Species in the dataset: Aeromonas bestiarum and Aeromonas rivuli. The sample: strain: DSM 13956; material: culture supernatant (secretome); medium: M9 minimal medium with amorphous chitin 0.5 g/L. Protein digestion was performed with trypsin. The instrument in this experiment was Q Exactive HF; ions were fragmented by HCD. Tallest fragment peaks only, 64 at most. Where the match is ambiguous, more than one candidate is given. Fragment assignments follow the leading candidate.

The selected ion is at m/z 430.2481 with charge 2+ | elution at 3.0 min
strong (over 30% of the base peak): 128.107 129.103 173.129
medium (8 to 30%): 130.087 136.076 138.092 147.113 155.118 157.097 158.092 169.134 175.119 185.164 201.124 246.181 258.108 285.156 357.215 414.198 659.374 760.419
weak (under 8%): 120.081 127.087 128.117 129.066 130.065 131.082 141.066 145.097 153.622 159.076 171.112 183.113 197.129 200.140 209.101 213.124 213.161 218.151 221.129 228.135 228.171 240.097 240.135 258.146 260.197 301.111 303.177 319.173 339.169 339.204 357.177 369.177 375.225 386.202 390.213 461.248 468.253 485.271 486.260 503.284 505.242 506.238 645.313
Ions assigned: 129.103 y1-18, 130.087 y1-17, 147.113 y1, 173.129 a2, 183.113 b2-18, 201.124 b2, 228.171 y2-18, 240.135 b3-18, 246.181 y2, 258.146 b3, 285.156 internal GVQ, 339.169 internal VQE-18, 339.204 b4-18, 357.177 internal VQE, 357.215 b4, 375.225 y3, 386.202 internal TGVQ, 414.198 internal GVQE, 468.253 b5-17, 485.271 b5, 486.260 y4-17, 503.284 y4, 659.374 y6, 760.419 y7
Likeliest peptide: VTGVQEVK [very strong]
Molecular formula: C37H66N10O13; Calculated monoisotopic mass: 858.4811 Da; Precursor error: +0.7 ppm; Explained intensity: 50%; Cleavages seen: 7 of 7; Observed mass: 858.482 Da